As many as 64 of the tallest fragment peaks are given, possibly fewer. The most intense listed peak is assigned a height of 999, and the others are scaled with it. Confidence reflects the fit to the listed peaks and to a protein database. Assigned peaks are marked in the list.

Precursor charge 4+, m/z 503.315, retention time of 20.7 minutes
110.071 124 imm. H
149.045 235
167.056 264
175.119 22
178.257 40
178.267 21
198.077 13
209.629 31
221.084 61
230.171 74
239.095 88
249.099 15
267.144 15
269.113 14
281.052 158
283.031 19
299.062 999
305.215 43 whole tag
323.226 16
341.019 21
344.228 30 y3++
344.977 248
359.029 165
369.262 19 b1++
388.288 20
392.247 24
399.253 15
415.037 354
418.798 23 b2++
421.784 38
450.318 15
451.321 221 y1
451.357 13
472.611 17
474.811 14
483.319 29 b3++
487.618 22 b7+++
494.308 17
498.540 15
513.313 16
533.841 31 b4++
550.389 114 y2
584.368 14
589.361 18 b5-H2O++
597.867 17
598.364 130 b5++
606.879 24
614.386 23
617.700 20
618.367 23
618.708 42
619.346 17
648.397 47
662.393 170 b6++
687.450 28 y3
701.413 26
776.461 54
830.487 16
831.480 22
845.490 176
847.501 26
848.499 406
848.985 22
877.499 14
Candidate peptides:
1. [+304.2071]-K[+304.2071]VETEQHVK[+304.2071] [probable, 90%]
Mods: a TMTpro tag on the N-terminus, a TMTpro tag on K1 and a TMTpro tag on K9
Formula: C71[13C]21H155N17[15N]6O25
Theoretical neutral mass: 2009.2091 Da
Matched intensity: 20%
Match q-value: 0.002
Source protein: Arf-GAP with Rho-GAP domain, ANK repeat and PH domain-containing protein 1 (Arap1, Q4LDD4)
Organism: Mus musculus
Residues the ladder does not order: none

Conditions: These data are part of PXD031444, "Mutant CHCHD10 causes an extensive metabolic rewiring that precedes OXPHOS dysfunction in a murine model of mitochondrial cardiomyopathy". Species sampled: Mus musculus. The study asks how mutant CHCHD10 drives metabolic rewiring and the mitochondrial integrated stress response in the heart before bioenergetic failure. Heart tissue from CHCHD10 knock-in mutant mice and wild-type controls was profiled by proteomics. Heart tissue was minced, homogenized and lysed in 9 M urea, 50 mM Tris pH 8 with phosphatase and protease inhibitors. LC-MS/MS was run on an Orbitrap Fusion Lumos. Sample details: material: heart. The digestion used trypsin. Which instrument and fragmentation? Orbitrap Fusion Lumos and HCD.